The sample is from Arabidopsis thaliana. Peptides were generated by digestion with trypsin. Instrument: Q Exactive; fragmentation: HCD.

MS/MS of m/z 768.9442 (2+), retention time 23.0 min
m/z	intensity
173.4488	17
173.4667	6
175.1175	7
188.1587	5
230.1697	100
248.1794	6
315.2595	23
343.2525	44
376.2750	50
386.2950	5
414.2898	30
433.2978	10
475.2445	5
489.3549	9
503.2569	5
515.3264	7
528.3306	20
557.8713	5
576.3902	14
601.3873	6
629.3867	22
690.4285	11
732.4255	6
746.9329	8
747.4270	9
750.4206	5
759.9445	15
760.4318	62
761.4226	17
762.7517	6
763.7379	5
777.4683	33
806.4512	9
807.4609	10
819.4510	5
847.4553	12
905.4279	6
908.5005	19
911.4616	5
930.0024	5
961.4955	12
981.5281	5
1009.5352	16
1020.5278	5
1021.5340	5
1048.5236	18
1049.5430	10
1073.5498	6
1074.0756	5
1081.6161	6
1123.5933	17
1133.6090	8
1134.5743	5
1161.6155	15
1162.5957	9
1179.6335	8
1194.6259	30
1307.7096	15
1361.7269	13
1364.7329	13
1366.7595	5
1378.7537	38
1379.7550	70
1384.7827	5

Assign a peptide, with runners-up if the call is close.
(tmt)-LANTMSNSLK(tmt) (0.99)

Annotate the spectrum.
y1 376.28, y2 489.35, y3 576.39, y4 690.43, y5 777.47, y6 908.50, y7 1009.54, y8 1123.59, y9 1194.63, b1 343.25, b2 414.29, b3 528.33, b4 629.39, b5 760.43, b6 847.46, b7 961.50, b8 1048.52, b9 1161.62, a1 315.26, a2 386.30, a4 601.39, a5 732.43, a6 819.45, a8 1020.53, a9 1133.61, prec-H2O++ 759.94, cleaved tag 230.17, a8 M+1 1021.53